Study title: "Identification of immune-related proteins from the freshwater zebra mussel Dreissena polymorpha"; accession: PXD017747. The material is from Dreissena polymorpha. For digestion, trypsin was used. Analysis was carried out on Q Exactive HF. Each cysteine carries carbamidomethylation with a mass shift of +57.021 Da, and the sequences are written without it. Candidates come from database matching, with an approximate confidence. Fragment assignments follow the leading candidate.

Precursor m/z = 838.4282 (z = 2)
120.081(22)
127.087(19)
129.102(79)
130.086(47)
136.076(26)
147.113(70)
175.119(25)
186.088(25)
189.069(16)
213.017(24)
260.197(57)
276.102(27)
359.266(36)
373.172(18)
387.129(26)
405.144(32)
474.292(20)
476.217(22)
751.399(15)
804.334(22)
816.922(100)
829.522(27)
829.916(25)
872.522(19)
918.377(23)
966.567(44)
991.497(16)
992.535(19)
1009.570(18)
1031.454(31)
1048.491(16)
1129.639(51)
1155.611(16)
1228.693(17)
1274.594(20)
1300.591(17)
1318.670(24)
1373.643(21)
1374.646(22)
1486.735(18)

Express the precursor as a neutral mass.
It comes to 1674.842 Da, via (m/z − 1.00728) × 2.

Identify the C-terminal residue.
That is lysine (K).

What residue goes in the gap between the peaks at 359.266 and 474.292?
Gap of 115.026 observed, consistent with residue mass 115.027 for aspartate (D).

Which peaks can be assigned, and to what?
129.102 = y1-H2O | 130.086 = y1-NH3 | 136.076 = imm Y | 147.113 = y1 | 189.069 = b2 | 260.197 = y2 | 276.102 = b3 | 359.266 = y3 | 373.172 = internal-GSEV | 387.129 = b4-H2O | 405.144 = b4 | 474.292 = y4 | 804.334 = b7 | 829.916 = p-NH3++ | 872.522 = y7 | 918.377 = b8 | 1009.570 = y8 | 1031.454 = b9 | 1155.611 = y9-NH3

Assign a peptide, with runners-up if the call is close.
MGSEVYHNLK(carb)DVIK [0.90]

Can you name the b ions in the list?
b2, b3, b4, b7, b8 and b9.

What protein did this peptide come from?
Enolase (DPMN_159151, A0A9D4IQG2), residues 184 to 197.

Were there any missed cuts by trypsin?
Zero missed sites.

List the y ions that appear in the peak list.
y1, y2, y3, y4, y7 and y8.